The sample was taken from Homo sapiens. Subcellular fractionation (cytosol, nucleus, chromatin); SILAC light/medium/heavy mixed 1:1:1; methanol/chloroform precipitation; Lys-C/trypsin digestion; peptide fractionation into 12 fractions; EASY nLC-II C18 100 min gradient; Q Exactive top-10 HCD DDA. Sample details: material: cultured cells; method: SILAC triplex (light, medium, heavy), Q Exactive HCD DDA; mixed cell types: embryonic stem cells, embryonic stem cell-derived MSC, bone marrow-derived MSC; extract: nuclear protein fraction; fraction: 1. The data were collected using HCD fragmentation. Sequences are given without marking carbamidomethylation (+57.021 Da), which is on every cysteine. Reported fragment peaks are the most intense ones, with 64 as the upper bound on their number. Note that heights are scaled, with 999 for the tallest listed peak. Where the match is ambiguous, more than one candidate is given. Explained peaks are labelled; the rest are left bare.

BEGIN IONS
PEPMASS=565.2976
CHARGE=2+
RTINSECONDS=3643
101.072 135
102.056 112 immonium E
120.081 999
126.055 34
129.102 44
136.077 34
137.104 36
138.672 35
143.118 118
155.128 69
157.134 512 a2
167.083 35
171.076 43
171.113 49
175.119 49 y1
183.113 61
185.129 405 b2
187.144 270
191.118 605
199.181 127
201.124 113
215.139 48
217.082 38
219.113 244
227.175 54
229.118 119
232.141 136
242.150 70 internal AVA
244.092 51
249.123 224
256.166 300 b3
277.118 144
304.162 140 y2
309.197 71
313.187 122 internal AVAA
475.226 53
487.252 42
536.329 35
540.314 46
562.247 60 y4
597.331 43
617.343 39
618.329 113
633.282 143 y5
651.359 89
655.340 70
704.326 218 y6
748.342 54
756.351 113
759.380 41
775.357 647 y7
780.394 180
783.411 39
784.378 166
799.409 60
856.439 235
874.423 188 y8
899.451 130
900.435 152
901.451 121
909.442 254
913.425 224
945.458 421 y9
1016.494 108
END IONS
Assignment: AIAVAAAEEER
Conf.: 99%
Other candidates: none
Modified residues: none
Calculated monoisotopic mass: 1128.5775 Da
Matched intensity: 35%
Bonds covered: 8 of 10
Protein's organism: Homo sapiens
Observed mass: 1128.581 Da